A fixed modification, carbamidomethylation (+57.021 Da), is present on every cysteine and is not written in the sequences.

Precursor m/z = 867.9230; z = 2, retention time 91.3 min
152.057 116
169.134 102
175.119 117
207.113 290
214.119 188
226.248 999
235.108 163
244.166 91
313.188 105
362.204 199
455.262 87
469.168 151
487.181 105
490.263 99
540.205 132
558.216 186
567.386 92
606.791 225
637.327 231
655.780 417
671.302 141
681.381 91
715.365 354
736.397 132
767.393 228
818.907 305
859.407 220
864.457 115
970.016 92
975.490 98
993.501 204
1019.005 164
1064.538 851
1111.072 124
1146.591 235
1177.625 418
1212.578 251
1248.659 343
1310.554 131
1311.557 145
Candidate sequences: {"ADGN[+0.9840]GAAIAEQVFQNTK": "95%"}
Modifications: deamidation on N4; Molecular formula: C73H115N21O28; Monoisotopic mass: 1733.8220 Da; Matched intensity: 43%; Cleavages seen: 9 of 16; Protein: Guanosine deaminase (GSDA, Q94BU8); Protein positions: 163-179; Species: Arabidopsis thaliana; Precursor neutral mass: 1733.831 Da
Peak identities:
152.057 116 ?
169.134 102 ?
175.119 117 ?
207.113 290 ?
214.119 188 ?
226.248 999 ?
235.108 163 ?
244.166 91 ?
313.188 105 int GAAI
362.204 199 y3
455.262 87 ?
469.168 151 b6-H2O
487.181 105 b6
490.263 99 y4
540.205 132 b7-H2O
558.216 186 b7
567.386 92 ?
606.791 225 ?
637.327 231 y5
655.780 417 ?
671.302 141 b8
681.381 91 ?
715.365 354 ?
736.397 132 y6
767.393 228 ?
818.907 305 ?
859.407 220 precursor-NH3++
864.457 115 y7
970.016 92 ?
975.490 98 y8-H2O
993.501 204 y8
1019.005 164 ?
1064.538 851 y9
1111.072 124 ?
1146.591 235 ?
1177.625 418 y10
1212.578 251 ?
1248.659 343 y11
1310.554 131 ?
1311.557 145 ?

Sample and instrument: The material is from Arabidopsis thaliana. Experimental condition: strain: Col-0; genotype: wild type; material: root; treatment: abscisic acid (ABA); dose: 50 µM; time: 0 min; extract: phosphopeptide enrichment (HAMMOC). The peptides result from digestion with trypsin. Acquired on Q Exactive with HCD.